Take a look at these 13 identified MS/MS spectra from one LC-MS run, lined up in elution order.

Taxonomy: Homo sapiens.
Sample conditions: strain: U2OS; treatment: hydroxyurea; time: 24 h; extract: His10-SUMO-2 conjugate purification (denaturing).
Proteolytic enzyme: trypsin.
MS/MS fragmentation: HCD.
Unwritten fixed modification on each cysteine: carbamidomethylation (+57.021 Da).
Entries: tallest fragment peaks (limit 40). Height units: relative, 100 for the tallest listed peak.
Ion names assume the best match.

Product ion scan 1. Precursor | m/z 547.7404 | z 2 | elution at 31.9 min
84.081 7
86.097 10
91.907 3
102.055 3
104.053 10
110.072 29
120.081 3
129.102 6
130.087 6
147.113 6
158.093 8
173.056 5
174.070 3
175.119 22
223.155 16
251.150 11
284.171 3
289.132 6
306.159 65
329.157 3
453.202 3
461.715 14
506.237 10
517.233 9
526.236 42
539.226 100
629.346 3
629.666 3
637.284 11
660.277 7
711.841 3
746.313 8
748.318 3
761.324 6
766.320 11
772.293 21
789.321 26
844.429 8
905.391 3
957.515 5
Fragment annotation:
  102.055 immonium E
  104.053 immonium M
  158.093 y1-NH3
  173.056 b1
  175.119 y1
  289.132 y2-NH3
  306.159 y2
  329.157 b2
  453.202 y7-NH3^2+
  461.715 y7^2+
  506.237 y4
  539.226 precursor-NH3^2+
  637.284 y5
  660.277 b5
  748.318 y6-H2O
  761.324 a6
  766.320 y6
  772.293 b6-NH3
  789.321 b6
  905.391 y7-NH3
Plausible peptides:
1. [+43.0058]-EREMAEMR: secure
Formula: C41H71N15O16S2; Calculated monoisotopic mass: 1093.4645 Da; Intensity explained: 65%

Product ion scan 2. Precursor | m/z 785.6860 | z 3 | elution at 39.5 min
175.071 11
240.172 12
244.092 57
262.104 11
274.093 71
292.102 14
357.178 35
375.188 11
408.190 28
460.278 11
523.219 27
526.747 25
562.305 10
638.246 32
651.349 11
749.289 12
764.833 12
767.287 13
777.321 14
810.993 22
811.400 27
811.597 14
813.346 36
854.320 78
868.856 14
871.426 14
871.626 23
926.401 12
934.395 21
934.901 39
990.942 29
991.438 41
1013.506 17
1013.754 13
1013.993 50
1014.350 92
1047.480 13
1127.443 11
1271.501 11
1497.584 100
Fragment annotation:
  175.071 b2
  244.092 b3-H2O
  262.104 b3
  357.178 b4-H2O
  375.188 b4
  408.190 y3
  523.219 y4
  638.246 y5
  749.289 y13^2+
  767.287 y6
  813.346 y14^2+
  854.320 y7
  868.856 y15-NH3^2+
  934.395 y16^2+
  934.901 y16^2+ M+1
  990.942 y17^2+
  991.438 y17^2+ M+1
  1014.350 y8
  1047.480 y18^2+
  1127.443 y9
  1271.501 y11
  1497.584 y13
Plausible peptides:
1. SSSLLNQKPEGSICSEDDCTK: secure
Formula: C93H155N27O40S2; Calculated monoisotopic mass: 2354.0366 Da; Intensity explained: 66%

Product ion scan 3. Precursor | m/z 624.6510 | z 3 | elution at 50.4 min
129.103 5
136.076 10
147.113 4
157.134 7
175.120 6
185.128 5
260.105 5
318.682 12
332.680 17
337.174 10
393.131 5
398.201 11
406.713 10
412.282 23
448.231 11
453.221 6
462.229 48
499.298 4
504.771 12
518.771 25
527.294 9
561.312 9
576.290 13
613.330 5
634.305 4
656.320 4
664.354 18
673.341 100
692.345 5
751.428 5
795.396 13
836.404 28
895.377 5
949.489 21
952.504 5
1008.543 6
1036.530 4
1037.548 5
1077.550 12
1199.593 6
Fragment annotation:
  136.076 immonium Y
  175.120 y1
  260.105 int(MQ)
  332.680 b5^2+
  337.174 y6^2+
  398.201 b6^2+
  453.221 b7-H2O^2+
  462.229 b7^2+
  499.298 a4
  518.771 b8^2+
  527.294 b4
  576.290 y5
  656.320 y6-NH3
  664.354 b5
  673.341 y6
  795.396 b6
  836.404 y7
  949.489 y8
  1008.543 a8
  1036.530 b8
  1077.550 y9
  1199.593 b9
Plausible peptides:
1. ERQLHMQLYPGWSAR: secure
Formula: C83H126N26O22S; Calculated monoisotopic mass: 1870.9261 Da; Intensity explained: 74%

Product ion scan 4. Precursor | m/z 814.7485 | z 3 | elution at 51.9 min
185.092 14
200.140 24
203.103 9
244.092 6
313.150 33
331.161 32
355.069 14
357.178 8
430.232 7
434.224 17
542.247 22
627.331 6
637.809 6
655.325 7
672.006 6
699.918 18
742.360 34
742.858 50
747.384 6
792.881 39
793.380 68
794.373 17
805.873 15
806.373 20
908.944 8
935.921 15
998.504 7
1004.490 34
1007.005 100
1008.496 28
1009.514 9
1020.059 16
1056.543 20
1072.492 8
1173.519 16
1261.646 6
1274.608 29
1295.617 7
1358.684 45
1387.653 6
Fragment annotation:
  185.092 b2-H2O
  200.140 y2-H2O
  203.103 b2
  313.150 b3-H2O
  331.161 b3
  430.232 b4
  434.224 y4
  542.247 int(PVTED)
  747.384 y21^3+
  908.944 y17^2+
  998.504 y19-NH3^2+
  1004.490 y10
  1007.005 y19^2+
  1056.543 y20^2+
  1261.646 y12
  1358.684 y13
Plausible peptides:
1. TTQVPVTEDLPKEPLGSTN[+0.9840]SEAK: probable
Formula: C104H172N26O41; Calculated monoisotopic mass: 2441.2173 Da; Intensity explained: 46%

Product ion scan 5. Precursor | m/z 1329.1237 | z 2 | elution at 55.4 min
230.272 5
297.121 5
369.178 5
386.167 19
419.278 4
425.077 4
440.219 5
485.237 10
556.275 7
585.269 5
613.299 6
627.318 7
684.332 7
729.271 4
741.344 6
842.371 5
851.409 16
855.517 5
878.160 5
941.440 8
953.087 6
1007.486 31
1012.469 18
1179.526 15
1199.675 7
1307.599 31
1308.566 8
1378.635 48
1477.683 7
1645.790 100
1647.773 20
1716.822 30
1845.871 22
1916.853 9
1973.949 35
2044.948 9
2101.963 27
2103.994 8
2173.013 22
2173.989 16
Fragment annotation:
  297.121 b4-H2O
  369.178 int(AEAP)
  386.167 b5
  485.237 b6
  556.275 b7
  613.299 b8
  684.332 b9
  741.344 b10
  851.409 y7
  941.440 b12
  1007.486 y9
  1012.469 b13
  1179.526 y11
  1307.599 y13
  1378.635 y14
  1477.683 y15
  1645.790 y17
  1716.822 y18
  1845.871 y19
  1973.949 y21
  2044.948 y22
  2101.963 y23
  2173.013 y24
Plausible peptides:
1. GDAAAVAGAGAEAPAVAGAGDGVETESMVR: secure
Formula: C108H177N33O43S; Calculated monoisotopic mass: 2656.2399 Da; Intensity explained: 80%

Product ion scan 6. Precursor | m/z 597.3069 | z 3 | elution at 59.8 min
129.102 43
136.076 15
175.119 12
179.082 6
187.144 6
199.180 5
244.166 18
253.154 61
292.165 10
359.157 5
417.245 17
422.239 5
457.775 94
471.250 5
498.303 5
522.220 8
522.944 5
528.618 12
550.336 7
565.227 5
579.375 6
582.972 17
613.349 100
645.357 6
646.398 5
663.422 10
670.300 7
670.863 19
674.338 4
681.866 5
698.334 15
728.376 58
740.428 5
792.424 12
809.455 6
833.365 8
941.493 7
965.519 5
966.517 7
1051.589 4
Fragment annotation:
  136.076 immonium Y
  175.119 y1
  179.082 a1
  359.157 int(KDD)
  417.245 y3
  457.775 y7^2+
  498.303 int(DLRL)
  528.618 y13^3+
  565.227 b4
  613.349 y10^2+
  645.357 y5
  670.863 y11^2+
  728.376 y12^2+
  792.424 y13^2+
Plausible peptides:
1. [+43.0058]-YKDDPVDLRLDIER: secure
Formula: C77H124N22O27; Calculated monoisotopic mass: 1788.9006 Da; Intensity explained: 56%

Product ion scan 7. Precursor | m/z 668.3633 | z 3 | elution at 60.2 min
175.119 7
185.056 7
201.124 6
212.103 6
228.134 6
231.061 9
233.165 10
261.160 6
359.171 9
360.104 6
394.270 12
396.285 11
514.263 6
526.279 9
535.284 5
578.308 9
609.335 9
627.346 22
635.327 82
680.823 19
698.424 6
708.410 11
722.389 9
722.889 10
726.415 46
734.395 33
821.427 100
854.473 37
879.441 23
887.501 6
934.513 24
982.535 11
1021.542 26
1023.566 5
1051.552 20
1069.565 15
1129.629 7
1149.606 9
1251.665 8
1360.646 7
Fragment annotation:
  175.119 y1
  201.124 a2
  228.134 int(VQ)
  514.263 b4
  526.279 b9-H2O^2+
  535.284 b9^2+
  578.308 y5
  609.335 b5-H2O
  627.346 b5
  635.327 y6
  698.424 a6
  708.410 b6-H2O
  726.415 b6
  734.395 y7
  821.427 y8
  854.473 b7
  934.513 y9
  982.535 b8
  1021.542 y10
  1051.552 b9-H2O
  1069.565 b9
  1149.606 y11
  1251.665 b11-H2O
Plausible peptides:
1. EVREIVQQSLSVGNFAAR: secure
Formula: C86H143N27O28; Calculated monoisotopic mass: 2002.0596 Da; Intensity explained: 76%

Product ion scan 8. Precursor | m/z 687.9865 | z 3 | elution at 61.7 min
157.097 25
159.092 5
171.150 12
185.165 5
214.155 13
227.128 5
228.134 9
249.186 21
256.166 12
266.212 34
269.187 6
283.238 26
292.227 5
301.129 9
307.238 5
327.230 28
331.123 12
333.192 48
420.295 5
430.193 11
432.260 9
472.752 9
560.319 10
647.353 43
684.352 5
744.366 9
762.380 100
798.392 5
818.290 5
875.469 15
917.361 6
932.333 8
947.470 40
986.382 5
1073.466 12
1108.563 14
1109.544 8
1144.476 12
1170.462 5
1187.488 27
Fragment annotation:
  157.097 b1
  159.092 immonium W
  228.134 int(NI)
  256.166 b2
  301.129 int(YH)
  331.123 int(DSGA)
  333.192 y2
  430.193 int(NIDS)
  432.260 y3
  560.319 y5
  647.353 y6
  684.352 b5
  744.366 y7-H2O
  762.380 y7
  798.392 b7
  875.469 y8
  1073.466 b9
  1170.462 b10-NH3
  1187.488 b10
Plausible peptides:
1. [+43.0058]-LVYHQGGCDNIDSGAVWK: secure
Formula: C89H132N26O29S; Calculated monoisotopic mass: 2060.9374 Da; Intensity explained: 58%

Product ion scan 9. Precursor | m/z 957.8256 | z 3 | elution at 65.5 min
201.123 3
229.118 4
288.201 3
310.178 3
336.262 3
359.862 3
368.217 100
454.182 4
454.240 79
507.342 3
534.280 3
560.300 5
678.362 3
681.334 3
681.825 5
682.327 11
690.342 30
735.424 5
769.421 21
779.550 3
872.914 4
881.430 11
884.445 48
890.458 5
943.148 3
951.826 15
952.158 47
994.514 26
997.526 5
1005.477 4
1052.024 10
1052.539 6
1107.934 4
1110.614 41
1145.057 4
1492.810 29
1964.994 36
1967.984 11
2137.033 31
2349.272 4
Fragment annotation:
  201.123 a2
  229.118 b2
  288.201 y2
  310.178 b3-H2O
  368.217 y6^2+
  454.240 y8^2+
  681.334 y12-H2O^2+
  681.825 y12-NH3^2+
  690.342 y12^2+
  735.424 y6
  769.421 b7
  872.914 y16-NH3^2+
  881.430 y16^2+
  884.445 b8
  890.458 y8-NH3
  951.826 precursor-H2O^3+
  952.158 precursor-NH3^3+
  994.514 y18^2+
  997.526 b9
  1005.477 y9-NH3
  1052.024 y19^2+
  1110.614 b10
  1145.057 y21^2+
  1492.810 b14
  1964.994 b18
  2137.033 b20
Plausible peptides:
1. EVVVRADDLLPLGDQTQDGDFGSRLR: probable
Formula: C122H199N37O43; Calculated monoisotopic mass: 2870.4522 Da; Intensity explained: 90%

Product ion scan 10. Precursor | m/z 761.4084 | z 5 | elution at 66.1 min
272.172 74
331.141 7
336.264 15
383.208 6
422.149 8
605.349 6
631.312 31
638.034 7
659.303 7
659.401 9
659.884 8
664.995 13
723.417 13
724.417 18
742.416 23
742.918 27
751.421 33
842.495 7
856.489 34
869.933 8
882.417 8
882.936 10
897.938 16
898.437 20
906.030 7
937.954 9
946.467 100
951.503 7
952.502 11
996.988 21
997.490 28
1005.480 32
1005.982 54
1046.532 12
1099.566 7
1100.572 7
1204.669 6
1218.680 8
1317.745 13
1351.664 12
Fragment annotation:
  383.208 b3
  631.312 y16^3+
  664.995 y17^3+
  742.416 b13-H2O^2+
  742.918 b13-NH3^2+
  751.421 b13^2+
  856.489 b15^2+
  897.938 y15^2+
  898.437 y15^2+ M+1
  906.030 b16^2+
  937.954 y16-NH3^2+
  946.467 y16^2+
  951.503 precursor^4+
  996.988 y17^2+
  997.490 y17^2+ M+1
  1046.532 y18^2+
  1204.669 b10
  1317.745 b11
Plausible peptides:
1. VPWVCPRPLVLPSPLVTPGSNSQERYIQAEREK: probable
Formula: C170H272N48O49S; Calculated monoisotopic mass: 3801.9988 Da; Intensity explained: 55%

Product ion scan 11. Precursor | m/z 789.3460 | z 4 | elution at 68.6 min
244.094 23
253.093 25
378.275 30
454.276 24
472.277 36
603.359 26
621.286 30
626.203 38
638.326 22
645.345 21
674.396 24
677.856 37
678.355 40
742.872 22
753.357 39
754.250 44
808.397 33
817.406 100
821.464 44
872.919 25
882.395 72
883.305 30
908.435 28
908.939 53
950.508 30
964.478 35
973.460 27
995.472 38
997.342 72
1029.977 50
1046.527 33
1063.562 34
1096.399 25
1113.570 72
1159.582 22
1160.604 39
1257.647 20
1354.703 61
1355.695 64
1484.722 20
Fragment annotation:
  244.094 int(DQ)
  253.093 b2
  603.359 y5
  626.203 b5
  674.396 y6
  678.355 y11^2+
  742.872 y12^2+
  808.397 y13^2+
  821.464 y7
  872.919 y14^2+
  883.305 b7
  908.435 y15^2+
  908.939 y15^2+ M+1
  950.508 y8
  997.342 b8
  1029.977 y17^2+
  1113.570 y9
  1355.695 y11
  1484.722 y12
Plausible peptides:
1. DHEEDQENVNEAEMEEIYEFAATQRK: secure
Formula: C131H196N36O53S; Calculated monoisotopic mass: 3153.3469 Da; Intensity explained: 48%

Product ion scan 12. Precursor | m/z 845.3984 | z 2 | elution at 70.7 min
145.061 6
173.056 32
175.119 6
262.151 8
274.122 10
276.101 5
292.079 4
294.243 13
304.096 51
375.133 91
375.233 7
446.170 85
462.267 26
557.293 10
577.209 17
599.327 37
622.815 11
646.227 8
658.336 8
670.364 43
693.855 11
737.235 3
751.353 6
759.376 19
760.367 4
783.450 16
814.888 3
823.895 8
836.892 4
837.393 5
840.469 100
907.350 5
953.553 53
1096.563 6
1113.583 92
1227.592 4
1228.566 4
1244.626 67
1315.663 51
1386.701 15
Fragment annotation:
  145.061 a1
  173.056 b1
  175.119 y1
  262.151 y2
  274.122 int(CL)
  276.101 a2
  292.079 int(MC)
  304.096 b2
  375.133 b3
  375.233 y3
  446.170 b4
  462.267 y4
  557.293 y10^2+
  577.209 b5
  599.327 y5
  622.815 y11^2+
  658.336 y12^2+
  670.364 y6
  693.855 y13^2+
  737.235 b6
  759.376 y14^2+
  783.450 y7
  836.892 precursor-NH3^2+
  837.393 precursor-NH3^2+ M+1
  840.469 y8
  907.350 b8
  953.553 y9
  1096.563 y10-NH3
  1113.583 y10
  1227.592 y11-NH3
  1244.626 y11
  1315.663 y12
  1386.701 y13
Plausible peptides:
1. [+43.0058]-EMAAMCLGLAHSLSR: secure
Formula: C68H116N22O22S3; Calculated monoisotopic mass: 1688.7797 Da; Intensity explained: 95%

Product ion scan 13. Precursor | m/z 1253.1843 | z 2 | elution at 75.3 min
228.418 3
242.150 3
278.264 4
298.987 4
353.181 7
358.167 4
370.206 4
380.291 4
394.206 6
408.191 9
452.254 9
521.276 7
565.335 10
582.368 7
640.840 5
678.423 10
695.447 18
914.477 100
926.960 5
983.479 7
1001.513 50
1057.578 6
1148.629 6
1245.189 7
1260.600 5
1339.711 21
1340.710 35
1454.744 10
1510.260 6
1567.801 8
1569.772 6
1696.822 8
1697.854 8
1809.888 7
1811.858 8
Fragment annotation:
  242.150 b2
  353.181 b3-NH3
  370.206 b3
  408.191 y3
  452.254 b4-NH3
  521.276 y4
  565.335 b5-NH3
  582.368 b5
  678.423 b6-NH3
  695.447 b6
  914.477 y8
  983.479 y9-H2O
  1001.513 y9
  1148.629 b10-NH3
  1339.711 y12
  1340.710 y12 M+1
  1567.801 y14
  1696.822 y15
  1809.888 y16
Plausible peptides:
1. QLQVLLLENNPLQSPPAQICTK with an M+1 precursor: probable
Formula: C110H186N30O34S; Calculated monoisotopic mass: 2503.3468 Da; Intensity explained: 78%